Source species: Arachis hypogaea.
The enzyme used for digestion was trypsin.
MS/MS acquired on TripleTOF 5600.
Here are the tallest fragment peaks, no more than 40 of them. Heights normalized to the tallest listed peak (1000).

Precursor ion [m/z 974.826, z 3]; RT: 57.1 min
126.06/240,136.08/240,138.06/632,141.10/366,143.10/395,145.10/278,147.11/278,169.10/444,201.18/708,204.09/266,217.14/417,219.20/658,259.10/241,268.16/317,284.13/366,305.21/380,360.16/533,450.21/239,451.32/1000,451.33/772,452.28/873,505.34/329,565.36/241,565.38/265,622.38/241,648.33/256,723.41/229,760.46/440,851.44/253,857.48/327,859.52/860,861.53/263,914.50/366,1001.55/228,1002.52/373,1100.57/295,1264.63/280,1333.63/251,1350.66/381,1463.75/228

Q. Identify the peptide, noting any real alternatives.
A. (itraq8)-FLGTYDFDSLPFDWGENYK(itraq8)
ID confidence: confident

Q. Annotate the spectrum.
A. 136.08 = immonium Y | 305.21 = tag ion | 360.16 = int PFD | 451.32 = y1 | 452.28 = b1 | 565.36 = b2 | 622.38 = b3 | 857.48 = y4 | 914.50 = y5 | 1100.57 = y6 | 1350.66 = b9 | 1463.75 = b10

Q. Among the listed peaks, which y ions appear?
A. y1, y4, y5 and y6.

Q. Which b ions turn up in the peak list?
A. b1, b2, b3, b9 and b10.